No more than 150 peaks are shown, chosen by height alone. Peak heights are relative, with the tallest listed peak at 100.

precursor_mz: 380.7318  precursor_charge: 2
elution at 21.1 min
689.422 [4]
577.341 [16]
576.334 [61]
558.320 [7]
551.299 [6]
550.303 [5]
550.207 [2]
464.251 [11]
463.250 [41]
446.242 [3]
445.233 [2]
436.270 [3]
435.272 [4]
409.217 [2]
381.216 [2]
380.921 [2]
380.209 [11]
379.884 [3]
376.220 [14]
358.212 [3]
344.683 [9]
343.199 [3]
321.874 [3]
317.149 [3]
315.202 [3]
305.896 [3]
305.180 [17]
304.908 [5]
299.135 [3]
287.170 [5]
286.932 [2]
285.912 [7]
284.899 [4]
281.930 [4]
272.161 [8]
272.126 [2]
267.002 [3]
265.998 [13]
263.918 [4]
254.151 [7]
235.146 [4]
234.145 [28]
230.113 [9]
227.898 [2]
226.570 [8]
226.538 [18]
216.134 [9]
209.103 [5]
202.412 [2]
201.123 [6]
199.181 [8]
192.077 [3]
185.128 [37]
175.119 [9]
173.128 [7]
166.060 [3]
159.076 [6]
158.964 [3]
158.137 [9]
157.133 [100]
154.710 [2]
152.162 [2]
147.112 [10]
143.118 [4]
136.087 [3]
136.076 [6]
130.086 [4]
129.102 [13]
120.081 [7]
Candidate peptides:
1) ALLSAASK (secure)
Elemental formula: C33H61N9O11
Calculated mass: 759.4491 Da
Precursor error: -0.0 ppm
Explained intensity: 69%
Stretches of unproven order: none
Identified fragments: 129.102: y(1)-H2O, 130.086: y(1)-NH3, 147.112: y(1), 157.133: a(2), 158.137: a(2) iso1, 159.076: int SA, 173.128: int LS-CO, 185.128: b(2), 201.123: int LS, 216.134: y(2)-H2O, 230.113: int SAA, 234.145: y(2), 235.146: y(2) iso1, 254.151: int LSA-H2O, 272.161: int LSA, 287.170: y(3)-H2O, 305.180: y(3), 343.199: int LSAA, 358.212: y(4)-H2O, 376.220: y(4), 463.250: y(5), 464.251: y(5) iso1, 558.320: y(6)-H2O, 576.334: y(6), 577.341: y(6) iso1, 689.422: y(7)

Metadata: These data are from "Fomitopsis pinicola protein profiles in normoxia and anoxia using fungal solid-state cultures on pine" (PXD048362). Organism(s): Fomitopsis pinicola. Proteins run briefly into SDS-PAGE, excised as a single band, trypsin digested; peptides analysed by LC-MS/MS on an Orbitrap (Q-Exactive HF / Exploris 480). The sample was digested using trypsin. Data were collected on Orbitrap Exploris 480.